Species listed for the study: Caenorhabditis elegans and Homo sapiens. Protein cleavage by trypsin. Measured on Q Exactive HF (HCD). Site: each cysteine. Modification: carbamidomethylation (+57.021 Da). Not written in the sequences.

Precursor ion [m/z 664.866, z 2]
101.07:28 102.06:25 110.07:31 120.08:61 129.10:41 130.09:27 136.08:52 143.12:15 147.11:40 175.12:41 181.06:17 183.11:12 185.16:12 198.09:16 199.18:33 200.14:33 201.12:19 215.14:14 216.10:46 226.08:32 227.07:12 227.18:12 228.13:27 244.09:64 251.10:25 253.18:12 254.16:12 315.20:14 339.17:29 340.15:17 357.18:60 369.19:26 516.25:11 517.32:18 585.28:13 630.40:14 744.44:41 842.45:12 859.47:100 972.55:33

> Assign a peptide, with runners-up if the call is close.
{"QDLIN[Deamidated]NLGTIAR": "almost certain, 98%"}

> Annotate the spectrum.
101.07: a1 | 175.12: y1 | 199.18: internal LI-CO | 200.14: internal NL-CO | 215.14: internal TI | 216.10: a2 | 226.08: b2-H2O | 227.07: b2-NH3 | 227.18: internal LI | 228.13: internal NL | 244.09: b2 | 339.17: b3-H2O | 340.15: b3-NH3 | 357.18: b3 | 517.32: y5 | 585.28: b5 | 630.40: y6 | 744.44: y7 | 842.45: y8-NH3 | 859.47: y8 | 972.55: y9

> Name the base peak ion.
The peak at m/z 859.47 belongs to y8, i.e. the last 8 residues (NNLGTIAR), charge 1+.